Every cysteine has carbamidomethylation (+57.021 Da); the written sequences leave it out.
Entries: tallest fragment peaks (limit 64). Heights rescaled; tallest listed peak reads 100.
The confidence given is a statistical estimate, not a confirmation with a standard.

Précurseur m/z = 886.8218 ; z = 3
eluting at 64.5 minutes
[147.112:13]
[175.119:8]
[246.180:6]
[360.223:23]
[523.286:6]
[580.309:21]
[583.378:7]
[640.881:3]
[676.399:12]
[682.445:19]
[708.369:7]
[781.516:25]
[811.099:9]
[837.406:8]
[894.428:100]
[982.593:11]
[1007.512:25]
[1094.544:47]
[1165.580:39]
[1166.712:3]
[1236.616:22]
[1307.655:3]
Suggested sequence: KLDIIVVGSGLAGGAAAASLGEQGYNVK (99%)
Mods: none
Molecular formula: C117H196N32O38
Theoretical neutral mass: 2657.4388 Da
Mass error: +1.8 ppm
Explained intensity: 96%
Cleavages seen: 19 of 27
Order not fixed by the main ion series: K1-I5, G8-G10, L11-A12
Annotation:
147.112 → y1
246.180 → y2
360.223 → y3
523.286 → y4
580.309 → y5
708.369 → y6
837.406 → y7
894.428 → y8
1007.512 → y9
1094.544 → y10
1165.580 → y11
1236.616 → y12
1307.655 → y13
583.378 → b5
682.445 → b6
781.516 → b7
982.593 → b10
1166.712 → b12
640.881 → b14^2
676.399 → b15^2

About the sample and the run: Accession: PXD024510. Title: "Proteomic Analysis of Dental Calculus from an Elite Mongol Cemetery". Shotgun palaeoproteomics of ancient human dental calculus from Mongol-era elite individuals in permafrost burials was used to detect dietary proteins, especially milk proteins from yak, horse, cattle and sheep/goat. Calculus from 11 adult individuals was analysed, one run per individual, with no experimental groups. Conditions of this sample: organism: Homo sapiens; material: dental calculus (archaeological); extract: SP3 protein extraction, trypsin digest. Enzyme used for proteolysis: trypsin.